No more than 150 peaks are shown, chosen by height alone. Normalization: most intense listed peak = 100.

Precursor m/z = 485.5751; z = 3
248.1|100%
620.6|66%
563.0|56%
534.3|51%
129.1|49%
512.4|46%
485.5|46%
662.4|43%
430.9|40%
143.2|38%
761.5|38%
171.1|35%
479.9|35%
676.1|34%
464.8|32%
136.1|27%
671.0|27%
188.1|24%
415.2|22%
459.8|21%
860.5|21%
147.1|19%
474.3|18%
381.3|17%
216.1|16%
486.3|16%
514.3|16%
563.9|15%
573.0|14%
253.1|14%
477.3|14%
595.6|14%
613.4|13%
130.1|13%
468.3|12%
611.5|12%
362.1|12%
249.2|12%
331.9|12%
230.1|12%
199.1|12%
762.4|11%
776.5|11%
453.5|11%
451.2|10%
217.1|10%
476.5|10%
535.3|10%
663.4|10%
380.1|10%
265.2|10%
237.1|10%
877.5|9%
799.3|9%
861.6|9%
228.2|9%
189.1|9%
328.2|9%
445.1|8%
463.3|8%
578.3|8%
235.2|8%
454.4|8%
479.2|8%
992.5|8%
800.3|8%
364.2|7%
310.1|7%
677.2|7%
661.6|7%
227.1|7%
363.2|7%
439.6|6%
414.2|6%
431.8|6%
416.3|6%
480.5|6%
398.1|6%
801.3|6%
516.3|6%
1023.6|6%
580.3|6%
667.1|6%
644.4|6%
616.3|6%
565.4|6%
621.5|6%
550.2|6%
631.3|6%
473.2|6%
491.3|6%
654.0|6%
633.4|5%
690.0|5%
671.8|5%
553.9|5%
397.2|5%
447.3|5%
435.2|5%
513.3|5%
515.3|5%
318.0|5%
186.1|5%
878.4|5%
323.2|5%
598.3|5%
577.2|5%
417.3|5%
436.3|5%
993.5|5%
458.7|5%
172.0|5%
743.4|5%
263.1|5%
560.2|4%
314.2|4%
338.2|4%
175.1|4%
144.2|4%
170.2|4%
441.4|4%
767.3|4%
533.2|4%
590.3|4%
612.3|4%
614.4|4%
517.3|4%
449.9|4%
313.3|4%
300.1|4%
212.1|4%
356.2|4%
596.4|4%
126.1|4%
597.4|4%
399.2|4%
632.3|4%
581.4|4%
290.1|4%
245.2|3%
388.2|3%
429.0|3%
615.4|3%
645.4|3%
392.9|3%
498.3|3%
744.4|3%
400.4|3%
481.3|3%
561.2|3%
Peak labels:
| m/z | ion |
|---|---|
| 129.1 | y1-H2O |
| 136.1 | immonium Y |
| 147.1 | y1 |
| 188.1 | a2 |
| 199.1 | b2-NH3 |
| 216.1 | b2 |
| 230.1 | y2-H2O |
| 248.1 | y2 |
| 314.2 | b3-NH3 |
| 331.9 | y6 2+ |
| 381.3 | y7 2+ |
| 415.2 | b4-NH3 |
| 416.3 | b4-NH3 isotope |
| 430.9 | y8 2+ |
| 477.3 | y4 |
| 479.9 | parent-H2O 3+ |
| 512.4 | y9 2+ |
| 516.3 | y5-H2O |
| 534.3 | y5 |
| 535.3 | y5 isotope |
| 563.0 | y10 2+ |
| 578.3 | b5-NH3 |
| 620.6 | y11 2+ |
| 662.4 | y6 |
| 663.4 | y6 isotope |
| 671.0 | y12 2+ |
| 761.5 | y7 |
| 762.4 | y7 isotope |
| 860.5 | y8 |
| 861.6 | y8 isotope |
| 1023.6 | y9 |
Ranked matches:
1) NTDTYVVKGNDTK, probability 99%
Calculated mass: 1453.7049 Da
Error: -1.0 ppm
Share of listed intensity explained: 46%
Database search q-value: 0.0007
Protein's organism: Ruminiclostridium cellulolyticum
Measured neutral mass: 1453.703 Da
Stretches of unproven order: N10-D11

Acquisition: Recorded for this sample: organism: Ruminiclostridium cellulolyticum + Desulfovibrio vulgaris + Methanospirillum hungatei + Methanosaeta concilii; strain: H10 + Hildenborough + JF-1 + GP6; material: cells (quad-culture cell pellet); medium: modified VM medium with 10 g/L cellulose. Digestion was done with trypsin. The mass spectrometer used was LTQ Orbitrap Elite, with HCD as the fragmentation method. The fragment scans are low resolution (about ±0.5 m/z).